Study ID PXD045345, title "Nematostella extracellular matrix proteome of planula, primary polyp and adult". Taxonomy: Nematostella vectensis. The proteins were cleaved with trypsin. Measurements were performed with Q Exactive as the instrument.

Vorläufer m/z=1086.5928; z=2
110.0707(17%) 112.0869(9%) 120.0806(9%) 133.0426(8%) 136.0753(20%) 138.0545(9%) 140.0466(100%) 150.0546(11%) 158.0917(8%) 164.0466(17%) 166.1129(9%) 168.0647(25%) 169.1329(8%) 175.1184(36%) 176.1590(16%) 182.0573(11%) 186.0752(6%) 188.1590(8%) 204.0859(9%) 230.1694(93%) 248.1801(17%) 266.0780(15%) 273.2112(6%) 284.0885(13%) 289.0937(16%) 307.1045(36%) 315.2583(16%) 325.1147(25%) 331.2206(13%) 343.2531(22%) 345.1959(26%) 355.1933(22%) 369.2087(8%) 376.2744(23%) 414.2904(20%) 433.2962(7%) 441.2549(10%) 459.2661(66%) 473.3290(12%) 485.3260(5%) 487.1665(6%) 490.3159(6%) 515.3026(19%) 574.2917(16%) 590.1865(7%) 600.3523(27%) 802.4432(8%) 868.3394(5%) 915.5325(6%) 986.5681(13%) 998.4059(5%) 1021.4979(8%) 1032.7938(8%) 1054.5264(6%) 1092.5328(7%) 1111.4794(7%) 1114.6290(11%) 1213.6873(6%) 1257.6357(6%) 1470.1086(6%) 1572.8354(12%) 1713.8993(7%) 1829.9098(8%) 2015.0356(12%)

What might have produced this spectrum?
{"(tmt)-IAADTTLAQVSANIDQVGR": 0.99}

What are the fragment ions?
[(175.12, "y1+"), (459.27, "y4+"), (574.29, "y5+"), (1257.64, "y12+"), (1572.84, "y15+"), (1829.91, "y18+"), (343.25, "b1+"), (414.29, "b2+"), (485.33, "b3+"), (600.35, "b4+"), (802.44, "b6+"), (915.53, "b7+"), (986.57, "b8+"), (1114.63, "b9+"), (1213.69, "b10+"), (1713.90, "b15+"), (158.09, "y1-NH3+"), (441.25, "y4-H2O+"), (315.26, "a1+"), (112.09, "immonium R-NH3"), (230.17, "cleaved tag")]

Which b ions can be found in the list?
b1, b2, b3, b4, b6, b7, b8, b9, b10 and b15.

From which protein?
Uncharacterized protein (NEMVEDRAFT_v1g105798, A7S5Z1), residues 24 to 42.

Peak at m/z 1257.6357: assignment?
You are looking at y12+ at m/z 1257.6357, which corresponds to the last 12 residues (AQVSANIDQVGR), charge 1+.